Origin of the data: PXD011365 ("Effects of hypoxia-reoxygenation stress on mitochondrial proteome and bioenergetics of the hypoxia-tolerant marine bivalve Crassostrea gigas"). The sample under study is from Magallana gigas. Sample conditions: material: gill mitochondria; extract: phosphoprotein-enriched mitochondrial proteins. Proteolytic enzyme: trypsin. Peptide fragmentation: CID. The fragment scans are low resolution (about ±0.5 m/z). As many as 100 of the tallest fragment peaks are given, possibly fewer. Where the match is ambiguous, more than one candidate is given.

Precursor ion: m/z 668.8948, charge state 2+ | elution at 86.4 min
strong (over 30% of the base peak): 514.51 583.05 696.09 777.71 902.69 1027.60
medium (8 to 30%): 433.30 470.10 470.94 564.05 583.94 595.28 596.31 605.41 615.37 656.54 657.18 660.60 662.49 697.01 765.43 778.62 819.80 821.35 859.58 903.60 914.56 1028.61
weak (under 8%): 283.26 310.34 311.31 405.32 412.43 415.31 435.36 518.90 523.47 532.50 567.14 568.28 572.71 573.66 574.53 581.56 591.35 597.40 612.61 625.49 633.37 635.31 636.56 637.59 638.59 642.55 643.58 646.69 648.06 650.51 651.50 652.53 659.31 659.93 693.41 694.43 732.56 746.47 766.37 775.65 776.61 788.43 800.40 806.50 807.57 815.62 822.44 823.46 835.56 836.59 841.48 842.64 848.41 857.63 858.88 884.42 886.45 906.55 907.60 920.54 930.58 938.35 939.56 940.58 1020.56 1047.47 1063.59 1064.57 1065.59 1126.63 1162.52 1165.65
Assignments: 746.47 [y6], 859.58 [y7], 930.58 [y8], 1027.60 [y9], 514.51 [y9++], 1126.63 [y10], 564.05 [y10++], 310.34 [b3], 591.35 [b6], 848.41 [b8], 841.48 [y7-H2O], 1028.61 [y9 isotope]
Best match: LPVPALEQTLQK
Probability correct: 0.99
Competing matches: none found
Mods: none | Error: -0.9 ppm | Share of listed intensity explained: 19% | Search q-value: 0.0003 | Source protein: Carnitine O-acetyltransferase (CGI_10023064, K1Q257) | Taxon: Magallana gigas | Observed mass: 1335.775 Da